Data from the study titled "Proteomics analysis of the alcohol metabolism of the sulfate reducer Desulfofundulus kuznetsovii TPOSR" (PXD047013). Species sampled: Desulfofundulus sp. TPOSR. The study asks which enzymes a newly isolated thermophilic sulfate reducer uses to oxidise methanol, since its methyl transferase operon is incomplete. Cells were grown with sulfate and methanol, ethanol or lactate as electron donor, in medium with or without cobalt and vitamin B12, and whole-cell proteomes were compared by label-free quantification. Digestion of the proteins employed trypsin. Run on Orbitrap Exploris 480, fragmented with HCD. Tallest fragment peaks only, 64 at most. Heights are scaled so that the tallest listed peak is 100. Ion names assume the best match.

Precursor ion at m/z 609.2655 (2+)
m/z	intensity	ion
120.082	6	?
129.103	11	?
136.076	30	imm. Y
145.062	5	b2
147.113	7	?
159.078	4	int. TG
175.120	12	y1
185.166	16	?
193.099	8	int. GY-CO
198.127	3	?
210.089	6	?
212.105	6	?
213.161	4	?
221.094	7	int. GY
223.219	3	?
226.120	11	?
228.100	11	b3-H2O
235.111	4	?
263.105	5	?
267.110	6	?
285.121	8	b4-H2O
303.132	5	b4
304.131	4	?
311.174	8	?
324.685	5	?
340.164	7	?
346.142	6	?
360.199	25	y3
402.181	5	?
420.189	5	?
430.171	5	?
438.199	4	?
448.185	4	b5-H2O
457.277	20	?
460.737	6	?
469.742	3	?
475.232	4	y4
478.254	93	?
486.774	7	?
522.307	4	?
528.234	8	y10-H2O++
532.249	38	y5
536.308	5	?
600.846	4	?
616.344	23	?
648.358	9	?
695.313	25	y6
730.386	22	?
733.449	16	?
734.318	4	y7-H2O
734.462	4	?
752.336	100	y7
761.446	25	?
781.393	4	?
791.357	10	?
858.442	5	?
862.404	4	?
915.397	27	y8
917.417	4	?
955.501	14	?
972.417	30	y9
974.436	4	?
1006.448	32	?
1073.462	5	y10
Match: GSTGYGYGDQGR
ID confidence: 99%
Modified residues: none; Chemical formula: C50H72N16O20; Calculated monoisotopic mass: 1216.5109 Da; Matched intensity: 44%; Bond coverage: 9 of 11; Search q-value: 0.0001; Neutral mass: 1216.516 Da; Residues whose order the peaks leave open: G1-S2, Q10-G11
Apparently also in the isolation window: FDPQNPTKDR, charge 2, m/z 609.30; its peaks: 263.105 b2, 616.344 y5, 730.386 y6, 858.442 y7, 955.501 y8